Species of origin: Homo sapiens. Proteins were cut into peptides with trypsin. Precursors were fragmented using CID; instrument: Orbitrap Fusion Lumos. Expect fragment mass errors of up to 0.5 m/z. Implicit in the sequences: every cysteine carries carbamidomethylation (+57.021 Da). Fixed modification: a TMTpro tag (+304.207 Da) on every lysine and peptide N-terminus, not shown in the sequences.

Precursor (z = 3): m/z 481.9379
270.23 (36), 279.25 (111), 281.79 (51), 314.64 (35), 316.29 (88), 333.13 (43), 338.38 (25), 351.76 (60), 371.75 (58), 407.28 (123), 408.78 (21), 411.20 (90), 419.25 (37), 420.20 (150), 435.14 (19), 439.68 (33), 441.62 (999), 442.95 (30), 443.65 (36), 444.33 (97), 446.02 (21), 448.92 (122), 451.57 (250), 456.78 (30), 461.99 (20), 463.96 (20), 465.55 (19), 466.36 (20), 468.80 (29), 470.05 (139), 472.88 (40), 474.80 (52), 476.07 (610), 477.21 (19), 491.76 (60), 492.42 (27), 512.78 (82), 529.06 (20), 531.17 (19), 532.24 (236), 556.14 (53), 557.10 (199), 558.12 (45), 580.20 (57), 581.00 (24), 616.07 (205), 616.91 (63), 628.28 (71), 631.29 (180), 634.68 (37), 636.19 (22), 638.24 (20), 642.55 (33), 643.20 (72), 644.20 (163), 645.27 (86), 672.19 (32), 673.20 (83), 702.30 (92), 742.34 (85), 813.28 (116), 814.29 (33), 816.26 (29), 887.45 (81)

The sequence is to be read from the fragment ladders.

The precursor at m/z 481.9379 with charge 3+ has a neutral mass of 1442.792 Da.

Beginning at water plus a proton (19.018), read the y ions from the C-terminus:
y? 333.13: +314.11 = a gap, perhaps Q + W
y? 420.20: +87.07 = S
y? 557.10: +136.90 = H
y? 628.28: +71.18 = A
y? 742.34: +114.06 = N
y? 813.28: +70.94 = A
From the last y ion up to MH+: 630.52 = a gap consistent with Y + Y, after taking off the terminal +304.21

The b ladder begins at 1.007 (a proton) and is read from the N-terminus:
b1 419.25: +418.24 = N with the terminal +304.21
b2 532.24: +112.99 = L/I
b3 631.29: +99.05 = V
b4 702.30: +71.01 = A
b5 816.26: +113.96 = N
b6 887.45: +71.19 = A

These steps get as far as NLVANAHS{314.11}, leaving the gaps open. L = Leu or Ile.

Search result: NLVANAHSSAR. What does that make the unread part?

314.11 Da is SAR, whose residues add up to 314.170.
Whole peptide: calculated 1442.791 Da, measured 1442.792.

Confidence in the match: 99%
Annotated peaks: y(5)(2+) at 279.25 | y(6)(2+) at 314.64 | y(3) at 333.13 | y(7)(2+) at 371.75 | y(8)(2+) at 407.28 | b(1) at 419.25 | y(4) at 420.20 | b(6)(2+) at 444.33 | y(9)(2+) at 456.78 | p-18(3+) at 476.07 | b(7)(2+) at 512.78 | b(2) at 532.24 | y(5) at 557.10 | y(5) isotope at 558.12 | y(6) at 628.28 | b(3) at 631.29 | b(4) at 702.30 | y(7) at 742.34 | y(8) at 813.28 | y(8) isotope at 814.29 | b(5) at 816.26 | b(6) at 887.45